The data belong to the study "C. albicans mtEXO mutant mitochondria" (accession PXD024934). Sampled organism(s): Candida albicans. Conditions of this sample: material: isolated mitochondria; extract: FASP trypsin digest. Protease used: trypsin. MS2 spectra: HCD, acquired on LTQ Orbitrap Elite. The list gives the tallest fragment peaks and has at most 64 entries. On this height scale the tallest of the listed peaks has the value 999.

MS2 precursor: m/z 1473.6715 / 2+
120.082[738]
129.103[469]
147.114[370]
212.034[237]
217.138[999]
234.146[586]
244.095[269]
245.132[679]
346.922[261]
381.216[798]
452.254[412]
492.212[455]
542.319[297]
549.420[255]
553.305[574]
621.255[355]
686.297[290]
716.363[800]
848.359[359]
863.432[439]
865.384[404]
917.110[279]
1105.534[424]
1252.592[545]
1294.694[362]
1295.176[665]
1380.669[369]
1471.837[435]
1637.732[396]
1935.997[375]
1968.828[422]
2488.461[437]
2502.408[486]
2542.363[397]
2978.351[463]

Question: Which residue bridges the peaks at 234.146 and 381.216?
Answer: They sit 147.070 apart, and that matches phenylalanine (F) (residue mass 147.068).

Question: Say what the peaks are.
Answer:
147.114 → y1
234.146 → y2
381.216 → y3
452.254 → y4
553.305 → y5
716.363 → y6
863.432 → y7
1105.534 → y9
1252.592 → y10
1380.669 → y11
1637.732 → y13
1968.828 → y16
245.132 → b2
865.384 → b7
129.103 → y1-H2O
848.359 → b7-NH3
217.138 → a2
244.095 → internal NE
492.212 → internal ETFN
120.082 → imm. F

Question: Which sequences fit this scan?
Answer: MIETFNEISEDQEQFNQFYTAFSK (prob. 99%)

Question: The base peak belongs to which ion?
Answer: It is a2 at m/z 217.138: the first 2 residues (MI), charge 1+, minus CO.

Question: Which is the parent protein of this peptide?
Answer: Heat shock protein 90 homolog (HSP90, P46598), residues 397 to 420.

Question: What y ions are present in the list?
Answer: y1, y2, y3, y4, y5, y6, y7, y9, y10, y11, y13 and y16.